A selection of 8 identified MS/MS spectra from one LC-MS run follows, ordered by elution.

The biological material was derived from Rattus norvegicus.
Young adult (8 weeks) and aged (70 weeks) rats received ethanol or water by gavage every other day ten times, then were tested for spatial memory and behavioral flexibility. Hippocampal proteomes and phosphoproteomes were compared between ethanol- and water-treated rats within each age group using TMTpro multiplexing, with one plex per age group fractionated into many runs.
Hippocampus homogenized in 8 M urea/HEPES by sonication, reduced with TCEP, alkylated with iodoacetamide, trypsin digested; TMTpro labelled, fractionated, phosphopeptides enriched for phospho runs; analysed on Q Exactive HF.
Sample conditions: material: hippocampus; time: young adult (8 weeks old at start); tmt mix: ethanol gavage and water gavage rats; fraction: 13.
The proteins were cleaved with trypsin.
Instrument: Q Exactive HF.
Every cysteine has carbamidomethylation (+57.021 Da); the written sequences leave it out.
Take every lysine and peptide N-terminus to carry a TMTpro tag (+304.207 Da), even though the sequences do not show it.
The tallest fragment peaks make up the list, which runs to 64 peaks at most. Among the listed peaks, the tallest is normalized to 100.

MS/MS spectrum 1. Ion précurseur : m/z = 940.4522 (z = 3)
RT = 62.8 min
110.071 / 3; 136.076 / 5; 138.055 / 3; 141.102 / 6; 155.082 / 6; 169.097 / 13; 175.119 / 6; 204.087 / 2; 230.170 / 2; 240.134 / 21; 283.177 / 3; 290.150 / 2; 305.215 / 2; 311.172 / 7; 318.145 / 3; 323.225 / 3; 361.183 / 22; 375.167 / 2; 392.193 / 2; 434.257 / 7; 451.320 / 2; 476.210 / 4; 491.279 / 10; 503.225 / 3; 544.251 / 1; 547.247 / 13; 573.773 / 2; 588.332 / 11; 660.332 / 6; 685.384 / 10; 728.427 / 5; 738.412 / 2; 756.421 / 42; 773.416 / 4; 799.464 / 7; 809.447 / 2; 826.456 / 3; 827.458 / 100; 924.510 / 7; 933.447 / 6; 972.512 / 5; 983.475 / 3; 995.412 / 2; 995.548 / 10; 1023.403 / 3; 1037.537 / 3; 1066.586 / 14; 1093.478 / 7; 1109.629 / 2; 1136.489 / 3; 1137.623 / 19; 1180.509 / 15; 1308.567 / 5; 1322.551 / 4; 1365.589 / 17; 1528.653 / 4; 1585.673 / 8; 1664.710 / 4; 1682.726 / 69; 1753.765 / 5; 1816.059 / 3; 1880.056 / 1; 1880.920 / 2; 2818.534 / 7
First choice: EGPPAAPAAAPGYGQSCCLIADGER, secure, 99%
Modified residues: only the fixed ones | Calculated mass: 2818.3339 Da | Bonds covered: 23 of 24 | Protein match: Histone deacetylase complex subunit SAP30L (Sap30l, D3ZJK3) | Taxon: Rattus norvegicus
Matched peaks: 136.08 immonium Y, 141.10 PA-CO internal, 155.08 GP internal, 169.10 PA internal, 175.12 y1, 240.13 PAA internal, 305.22 whole tag, 311.17 AAPA internal, 318.15 PGY internal, 361.18 y3, 375.17 PGYG internal, 434.26 b1, 476.21 y4, 491.28 b2, 503.23 PGYGQ internal, 547.25 y5, 588.33 b3, 660.33 y6, 685.38 b4, 728.43 a5, 738.41 b5-H2O, 756.42 b5, 773.42 y7, 799.46 a6, 809.45 b6-H2O, 827.46 b6, 924.51 b7, 933.45 y8, 995.55 b8, 1066.59 b9, 1093.48 y9, 1109.63 a10, 1137.62 b10, 1180.51 y10, 1308.57 y11, 1365.59 y12, 1528.65 y13, 1585.67 y14, 1664.71 y15-H2O, 1682.73 y15, 1753.77 y16

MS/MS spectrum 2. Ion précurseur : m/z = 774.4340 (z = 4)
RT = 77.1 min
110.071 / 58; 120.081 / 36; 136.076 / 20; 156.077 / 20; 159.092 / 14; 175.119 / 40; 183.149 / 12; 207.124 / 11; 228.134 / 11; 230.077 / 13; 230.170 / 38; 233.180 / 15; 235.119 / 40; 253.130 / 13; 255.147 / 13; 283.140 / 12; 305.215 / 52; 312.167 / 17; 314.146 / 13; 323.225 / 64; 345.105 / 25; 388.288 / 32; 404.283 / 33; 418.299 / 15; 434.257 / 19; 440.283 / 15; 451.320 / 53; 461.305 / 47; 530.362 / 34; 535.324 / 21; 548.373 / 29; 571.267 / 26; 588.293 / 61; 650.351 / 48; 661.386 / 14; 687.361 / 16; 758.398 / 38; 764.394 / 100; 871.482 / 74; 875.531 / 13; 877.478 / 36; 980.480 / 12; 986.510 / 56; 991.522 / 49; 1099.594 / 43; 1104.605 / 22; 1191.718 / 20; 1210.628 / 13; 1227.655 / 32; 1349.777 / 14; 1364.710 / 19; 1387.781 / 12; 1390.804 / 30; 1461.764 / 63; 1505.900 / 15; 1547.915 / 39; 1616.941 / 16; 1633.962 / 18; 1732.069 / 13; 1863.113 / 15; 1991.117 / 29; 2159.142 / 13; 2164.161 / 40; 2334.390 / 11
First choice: VMDNLNLPKPHQIDIAVPANMR, secure, 99%
Modified residues: only the fixed ones | Calculated mass: 3093.7077 Da | Bonds covered: 17 of 21 | Protein match: Persulfide dioxygenase ETHE1, mitochondrial (Ethe1, A6J903) | Taxon: Rattus norvegicus
Matched peaks: 110.07 immonium H, 175.12 y1, 207.12 PH-CO internal, 228.13 NL internal, 230.08 DN internal, 235.12 PH internal, 283.14 PAN internal, 305.22 whole tag, 404.28 b1, 530.36 PK internal, 535.32 b2, 571.27 y5-NH3, 588.29 y5, 650.35 b3, 687.36 y6, 758.40 y7, 764.39 b4, 871.48 y8, 877.48 b5, 986.51 y9, 991.52 b6, 1099.59 y10, 1104.61 b7, 1210.63 y11-NH3, 1227.66 y11, 1364.71 y12, 1461.76 y13, 1616.94 b9-NH3, 1633.96 b9, 1991.12 y15

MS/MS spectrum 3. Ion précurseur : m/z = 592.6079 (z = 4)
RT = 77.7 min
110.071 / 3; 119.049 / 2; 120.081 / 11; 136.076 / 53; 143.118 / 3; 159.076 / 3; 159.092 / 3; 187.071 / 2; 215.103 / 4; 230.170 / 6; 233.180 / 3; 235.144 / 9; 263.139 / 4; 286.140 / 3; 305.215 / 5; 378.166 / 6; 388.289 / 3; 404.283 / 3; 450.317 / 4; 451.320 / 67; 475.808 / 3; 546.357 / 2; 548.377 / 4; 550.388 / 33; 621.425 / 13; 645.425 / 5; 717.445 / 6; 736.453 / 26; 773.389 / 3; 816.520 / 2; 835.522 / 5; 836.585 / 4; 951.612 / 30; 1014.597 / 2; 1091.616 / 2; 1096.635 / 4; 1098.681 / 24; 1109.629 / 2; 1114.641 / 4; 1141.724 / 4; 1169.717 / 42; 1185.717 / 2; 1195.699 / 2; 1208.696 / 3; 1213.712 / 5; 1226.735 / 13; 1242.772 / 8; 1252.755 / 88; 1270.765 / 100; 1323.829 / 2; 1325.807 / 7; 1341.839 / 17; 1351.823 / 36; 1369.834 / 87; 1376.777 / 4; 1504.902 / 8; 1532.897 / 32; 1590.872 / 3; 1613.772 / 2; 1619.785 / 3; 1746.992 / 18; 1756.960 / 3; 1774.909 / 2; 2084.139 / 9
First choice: VKDFATVYVDAVK, secure, 99%
Modified residues: only the fixed ones | Calculated mass: 2366.4031 Da | Bonds covered: 12 of 12 | Protein match: Apolipoprotein A-I (Apoa1, P04639) | Taxon: Rattus norvegicus
Matched peaks: 120.08 immonium F, 136.08 immonium Y, 159.08 DA-CO internal, 187.07 DA internal, 215.10 VD internal, 235.14 VY-CO internal, 263.14 VY internal, 286.14 VDA internal, 305.22 whole tag, 378.17 YVD internal, 404.28 b1, 451.32 y1, 550.39 y2, 621.43 y3, 736.45 y4, 835.52 y5, 836.59 b2, 951.61 b3, 1098.68 b4, 1141.72 a5, 1169.72 b5, 1242.77 a6, 1252.76 b6-H2O, 1270.77 b6, 1341.84 a7, 1351.82 b7-H2O, 1369.83 b7, 1504.90 a8, 1532.90 b8, 1746.99 b10

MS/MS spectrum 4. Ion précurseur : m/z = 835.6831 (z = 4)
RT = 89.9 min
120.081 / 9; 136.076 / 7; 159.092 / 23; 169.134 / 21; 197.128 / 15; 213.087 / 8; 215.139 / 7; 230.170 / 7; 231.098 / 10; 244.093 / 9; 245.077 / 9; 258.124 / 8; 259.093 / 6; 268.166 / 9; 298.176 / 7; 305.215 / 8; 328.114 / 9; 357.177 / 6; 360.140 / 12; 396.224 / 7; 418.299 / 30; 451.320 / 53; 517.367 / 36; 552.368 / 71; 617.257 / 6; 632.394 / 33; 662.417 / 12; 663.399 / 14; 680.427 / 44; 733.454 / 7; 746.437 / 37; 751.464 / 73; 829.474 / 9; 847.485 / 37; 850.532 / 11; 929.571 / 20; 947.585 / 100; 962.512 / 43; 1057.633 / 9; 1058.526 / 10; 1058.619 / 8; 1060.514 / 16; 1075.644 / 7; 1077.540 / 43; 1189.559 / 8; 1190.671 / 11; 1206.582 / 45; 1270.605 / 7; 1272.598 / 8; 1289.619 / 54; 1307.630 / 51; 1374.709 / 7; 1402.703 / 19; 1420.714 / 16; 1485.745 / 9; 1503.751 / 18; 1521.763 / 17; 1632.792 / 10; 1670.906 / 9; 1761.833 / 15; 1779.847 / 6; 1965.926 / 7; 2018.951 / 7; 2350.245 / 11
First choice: IVDNTDDETLTEEWALDQPVAQTK, secure, 99%
Modified residues: only the fixed ones | Calculated mass: 3338.7015 Da | Bonds covered: 21 of 23 | Protein match: Bridge-like lipid transfer protein family member 1 (Bltp1, F1LVK0) | Taxon: Rattus norvegicus
Matched peaks: 159.09 immonium W, 169.13 PV-CO internal, 197.13 PV internal, 213.09 ET-H2O internal, 215.14 TL internal, 231.10 ET internal, 244.09 DQ internal, 245.08 DE internal, 258.12 WA internal, 259.09 EE internal, 268.17 PVA internal, 305.22 whole tag, 357.18 LDQ internal, 360.14 TEE internal, 396.22 QPVA internal, 418.30 b1, 451.32 y1, 517.37 b2, 552.37 y2, 632.39 b3, 662.42 y3-H2O, 663.40 y3-NH3, 680.43 y3, 733.45 y4-H2O, 746.44 b4, 751.46 y4, 829.47 b5-H2O, 847.49 b5, 850.53 y5, 929.57 y6-H2O, 947.59 y6, 962.51 b6, 1057.63 y7-H2O, 1058.62 y7-NH3, 1060.51 b7-NH3, 1075.64 y7, 1077.54 b7, 1189.56 b8-NH3, 1190.67 y8, 1206.58 b8, 1289.62 b9-H2O, 1307.63 b9, 1402.70 b10-H2O, 1420.71 b10, 1503.75 b11-H2O, 1521.76 b11, 1632.79 b12-H2O, 1761.83 b13-H2O, 1779.85 b13, 1965.93 b14, 2018.95 b15-H2O

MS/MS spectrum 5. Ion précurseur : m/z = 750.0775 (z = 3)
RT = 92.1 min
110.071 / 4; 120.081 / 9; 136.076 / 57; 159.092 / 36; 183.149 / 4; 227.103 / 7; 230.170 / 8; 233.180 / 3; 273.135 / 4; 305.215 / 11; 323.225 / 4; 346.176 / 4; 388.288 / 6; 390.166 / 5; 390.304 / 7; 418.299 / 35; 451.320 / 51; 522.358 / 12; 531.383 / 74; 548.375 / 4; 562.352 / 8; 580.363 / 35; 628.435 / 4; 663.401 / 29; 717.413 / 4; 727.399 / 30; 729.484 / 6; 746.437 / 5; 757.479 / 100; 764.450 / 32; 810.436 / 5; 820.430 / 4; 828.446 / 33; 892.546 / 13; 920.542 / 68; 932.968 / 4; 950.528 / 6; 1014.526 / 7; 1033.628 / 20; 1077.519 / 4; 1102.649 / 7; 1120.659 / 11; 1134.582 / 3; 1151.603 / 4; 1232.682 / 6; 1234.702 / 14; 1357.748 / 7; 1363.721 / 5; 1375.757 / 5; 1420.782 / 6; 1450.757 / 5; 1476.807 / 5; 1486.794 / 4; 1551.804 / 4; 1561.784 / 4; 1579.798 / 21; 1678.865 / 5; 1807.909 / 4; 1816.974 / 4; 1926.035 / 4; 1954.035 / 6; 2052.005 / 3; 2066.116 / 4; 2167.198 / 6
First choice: ILPEYLSNWTM(ox)EK, secure, 99%
Modified residues: oxidation on M11 | Calculated mass: 2247.2106 Da | Bonds covered: 12 of 12 | Protein match: Apoptosis-inducing factor 1, mitochondrial (Aifm1, Q9JM53) | Taxon: Rattus norvegicus
Matched peaks: 136.08 immonium Y, 159.09 immonium W, 227.10 PE internal, 305.22 whole tag, 390.17 PEY internal, 390.30 a1, 418.30 b1, 451.32 y1, 531.38 b2, 562.35 y2-H2O, 580.36 y2, 628.44 b3, 663.40 y3-CH4SO, 727.40 y3, 729.48 a4, 757.48 b4, 764.45 y4-CH4SO, 810.44 y4-H2O, 828.45 y4, 892.55 a5, 920.54 b5, 950.53 y5-CH4SO, 1014.53 y5, 1033.63 b6, 1102.65 b7-H2O, 1120.66 b7, 1151.60 y7-CH4SO, 1234.70 b8, 1420.78 b9

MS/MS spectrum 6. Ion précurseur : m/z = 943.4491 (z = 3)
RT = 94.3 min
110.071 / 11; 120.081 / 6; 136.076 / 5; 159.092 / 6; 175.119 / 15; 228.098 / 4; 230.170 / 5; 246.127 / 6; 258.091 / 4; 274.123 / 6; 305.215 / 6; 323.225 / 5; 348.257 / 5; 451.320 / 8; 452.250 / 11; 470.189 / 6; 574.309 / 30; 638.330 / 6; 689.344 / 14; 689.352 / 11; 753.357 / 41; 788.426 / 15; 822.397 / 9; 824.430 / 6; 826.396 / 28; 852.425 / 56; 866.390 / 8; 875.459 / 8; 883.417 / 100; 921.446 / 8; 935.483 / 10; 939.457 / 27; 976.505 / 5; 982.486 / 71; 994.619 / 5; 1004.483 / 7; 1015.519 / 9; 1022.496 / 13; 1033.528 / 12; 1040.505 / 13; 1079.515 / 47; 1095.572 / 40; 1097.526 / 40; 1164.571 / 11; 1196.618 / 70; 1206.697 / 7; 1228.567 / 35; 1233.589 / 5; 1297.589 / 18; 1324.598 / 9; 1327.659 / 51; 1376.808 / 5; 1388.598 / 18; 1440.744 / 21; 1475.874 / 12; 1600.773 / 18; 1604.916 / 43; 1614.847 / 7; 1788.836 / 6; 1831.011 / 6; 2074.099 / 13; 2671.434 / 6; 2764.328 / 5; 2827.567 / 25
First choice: M(ox)WDVSTGMCLMTLVGHDNWVR, secure, 99%
Modified residues: oxidation on M1 | Calculated mass: 2827.3239 Da | Bonds covered: 18 of 20 | Protein match: Platelet-activating factor acetylhydrolase IB subunit alpha (Pafah1b1, P63004) | Taxon: Rattus norvegicus
Matched peaks: 110.07 immonium H, 159.09 immonium W, 175.12 y1, 246.13 CL-CO internal, 274.12 CL internal, 305.22 whole tag, 452.25 b1, 574.31 y4, 638.33 b2, 689.34 y5, 753.36 b3, 788.43 b4-CH4SO, 824.43 a4, 826.40 y6, 852.43 b4, 866.39 y7-NH3, 875.46 b5-CH4SO, 883.42 y7, 921.45 b5-H2O, 939.46 b5, 976.51 b6-CH4SO, 982.49 y8, 1022.50 b6-H2O, 1033.53 b7-CH4SO, 1040.51 b6, 1079.52 b7-H2O, 1095.57 y9, 1097.53 b7, 1164.57 b8-CH4SO, 1196.62 y10, 1228.57 b8, 1324.60 b9-CH4SO, 1327.66 y11, 1388.60 b9, 1440.74 y12, 1600.77 y13, 1788.84 y15

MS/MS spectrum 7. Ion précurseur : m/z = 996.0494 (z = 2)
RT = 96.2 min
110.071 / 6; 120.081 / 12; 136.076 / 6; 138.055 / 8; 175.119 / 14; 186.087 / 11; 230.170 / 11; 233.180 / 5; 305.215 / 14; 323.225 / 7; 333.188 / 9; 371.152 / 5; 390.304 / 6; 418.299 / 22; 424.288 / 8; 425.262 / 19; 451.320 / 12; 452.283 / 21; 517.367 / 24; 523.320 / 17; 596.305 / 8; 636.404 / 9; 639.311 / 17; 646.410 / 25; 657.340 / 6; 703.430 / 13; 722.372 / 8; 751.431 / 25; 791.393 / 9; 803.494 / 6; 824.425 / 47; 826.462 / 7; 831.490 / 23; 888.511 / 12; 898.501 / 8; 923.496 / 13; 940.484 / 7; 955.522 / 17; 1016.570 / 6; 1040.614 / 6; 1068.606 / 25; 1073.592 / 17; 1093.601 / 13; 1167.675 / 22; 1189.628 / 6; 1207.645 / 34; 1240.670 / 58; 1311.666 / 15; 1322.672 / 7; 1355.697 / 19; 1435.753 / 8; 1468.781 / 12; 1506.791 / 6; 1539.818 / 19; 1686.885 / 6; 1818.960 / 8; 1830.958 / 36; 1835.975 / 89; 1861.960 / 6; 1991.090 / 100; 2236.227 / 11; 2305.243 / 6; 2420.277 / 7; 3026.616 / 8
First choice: FALDFGLVPAPPEGTR, secure, 99%
Modified residues: only the fixed ones | Calculated mass: 1990.0849 Da | Bonds covered: 10 of 15 | Protein match: trans-L-3-hydroxyproline dehydratase (L3hypdh, A6HC29) | Taxon: Rattus norvegicus
Matched peaks: 120.08 immonium F, 175.12 y1, 305.22 whole tag, 333.19 y3, 424.29 a1, 452.28 b1, 523.32 b2, 636.40 b3, 639.31 y6-NH3, 751.43 b4, 824.43 y8, 898.50 b5, 923.50 y9, 955.52 b6, 1040.61 a7, 1068.61 b7, 1093.60 y11, 1167.68 b8, 1240.67 y12, 1355.70 y13, 1468.78 y14, 1539.82 y15, 1991.09 precursor

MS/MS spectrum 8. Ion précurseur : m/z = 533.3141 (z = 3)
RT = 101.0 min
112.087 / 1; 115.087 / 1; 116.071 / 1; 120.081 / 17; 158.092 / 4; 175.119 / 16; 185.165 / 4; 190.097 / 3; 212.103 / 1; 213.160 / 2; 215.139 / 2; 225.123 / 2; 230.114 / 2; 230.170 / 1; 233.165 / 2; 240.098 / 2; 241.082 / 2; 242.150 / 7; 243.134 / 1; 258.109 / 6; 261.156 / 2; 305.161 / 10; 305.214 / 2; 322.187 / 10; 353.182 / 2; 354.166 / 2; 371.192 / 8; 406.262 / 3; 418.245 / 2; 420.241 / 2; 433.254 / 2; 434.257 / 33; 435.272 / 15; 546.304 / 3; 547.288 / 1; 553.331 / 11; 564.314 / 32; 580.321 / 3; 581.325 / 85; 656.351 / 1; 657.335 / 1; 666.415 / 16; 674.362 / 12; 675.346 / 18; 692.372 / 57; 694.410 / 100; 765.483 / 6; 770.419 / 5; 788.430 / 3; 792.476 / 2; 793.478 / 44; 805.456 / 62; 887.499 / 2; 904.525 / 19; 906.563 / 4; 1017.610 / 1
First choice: EFLVLQEIFR, secure, 99%
Modified residues: only the fixed ones | Calculated mass: 1596.9200 Da | Bonds covered: 9 of 9 | Protein match: Calcium uptake protein 3, mitochondrial (Micu3, A0A8I6A2H6) | Taxon: Rattus norvegicus
Matched peaks: 112.09 immonium R-NH3, 120.08 immonium F, 158.09 y1-NH3, 175.12 y1, 185.17 LV-CO internal, 213.16 LV internal, 215.14 EI-CO internal, 225.12 EI-H2O internal, 230.11 QE-CO internal, 240.10 QE-H2O internal, 242.15 LQ internal, 243.13 EI internal, 258.11 QE internal, 305.16 y2-NH3, 305.21 whole tag, 322.19 y2, 353.18 LQE-H2O internal, 371.19 LQE internal, 406.26 a1, 418.25 y3-NH3, 434.26 b1, 435.27 y3, 546.30 y4-H2O, 547.29 y4-NH3, 553.33 a2, 564.31 y4, 581.33 b2, 666.42 a3, 674.36 y5-H2O, 675.35 y5-NH3, 692.37 y5, 694.41 b3, 765.48 a4, 788.43 y6-NH3, 793.48 b4, 805.46 y6, 887.50 y7-NH3, 904.53 y7, 906.56 b5, 1017.61 y8